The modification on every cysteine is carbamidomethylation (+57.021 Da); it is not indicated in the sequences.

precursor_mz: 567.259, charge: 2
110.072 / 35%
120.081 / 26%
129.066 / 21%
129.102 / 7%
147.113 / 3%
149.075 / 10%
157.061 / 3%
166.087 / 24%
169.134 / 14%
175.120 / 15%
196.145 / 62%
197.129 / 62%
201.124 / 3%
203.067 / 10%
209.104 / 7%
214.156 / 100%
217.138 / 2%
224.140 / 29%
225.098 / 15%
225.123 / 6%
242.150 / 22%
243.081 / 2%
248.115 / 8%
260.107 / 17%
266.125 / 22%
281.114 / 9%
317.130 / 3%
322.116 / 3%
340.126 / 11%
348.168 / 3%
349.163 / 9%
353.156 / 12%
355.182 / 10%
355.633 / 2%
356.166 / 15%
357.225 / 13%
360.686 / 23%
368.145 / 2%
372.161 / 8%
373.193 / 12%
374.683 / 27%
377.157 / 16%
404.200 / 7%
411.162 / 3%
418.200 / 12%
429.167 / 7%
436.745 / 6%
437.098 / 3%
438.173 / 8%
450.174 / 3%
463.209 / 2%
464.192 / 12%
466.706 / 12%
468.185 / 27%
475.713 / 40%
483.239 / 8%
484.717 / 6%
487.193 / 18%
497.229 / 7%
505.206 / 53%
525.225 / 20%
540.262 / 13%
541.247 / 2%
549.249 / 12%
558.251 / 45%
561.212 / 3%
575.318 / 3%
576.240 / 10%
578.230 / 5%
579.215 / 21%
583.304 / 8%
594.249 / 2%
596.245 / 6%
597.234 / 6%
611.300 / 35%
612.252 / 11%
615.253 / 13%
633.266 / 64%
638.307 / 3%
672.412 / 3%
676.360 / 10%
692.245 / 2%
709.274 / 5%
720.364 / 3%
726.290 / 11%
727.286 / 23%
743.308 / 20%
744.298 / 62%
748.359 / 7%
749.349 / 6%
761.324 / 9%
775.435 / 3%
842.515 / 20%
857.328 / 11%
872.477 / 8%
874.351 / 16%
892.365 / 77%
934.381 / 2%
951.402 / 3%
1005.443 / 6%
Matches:
- QIMQGAHSDF: 99%
Modifications: none
Calculated mass: 1132.4971 Da
Matched intensity: 64%
Cleavages seen: 9 of 9
Protein match: cGMP-dependent protein kinase 1 (PRKG1, Q13976)
Taxon: Homo sapiens
Measured neutral mass: 1132.503 Da
Residues the ladder does not order: none
Explained peaks:
110.07: imm(H)
120.08: imm(F)
129.07: int(GA)
166.09: y1
203.07: int(SD)
209.10: int(AH)
214.16: a2
224.14: b2-18
225.10: int(HS)
225.12: b2-17
242.15: b2
260.11: int(MQ)
266.13: int(GAH)
281.11: y2
317.13: int(MQG)
322.12: int(HSD-18)
340.13: int(HSD)
353.16: int(GAHS)
355.18: b3-18
356.17: b3-17
368.15: y3
372.16: y7-18(2+)
373.19: b3
374.68: b7-18(2+)
411.16: int(AHSD)
418.20: b8-18(2+)
438.17: y8-17(2+)
475.71: b9-18(2+)
483.24: b4-18
484.72: b9(2+)
487.19: y4-18
505.21: y4
540.26: b5-18
541.25: b5-17
558.25: p-18(2+)
576.24: y5
611.30: b6-18
615.25: y6-18
633.27: y6
743.31: y7-18
744.30: y7-17
748.36: b7-18
749.35: b7-17
761.32: y7
874.35: y8-18
892.37: y8
951.40: b9-17
1005.44: y9

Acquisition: The sample material stems from Homo sapiens. Ions fragmented via HCD.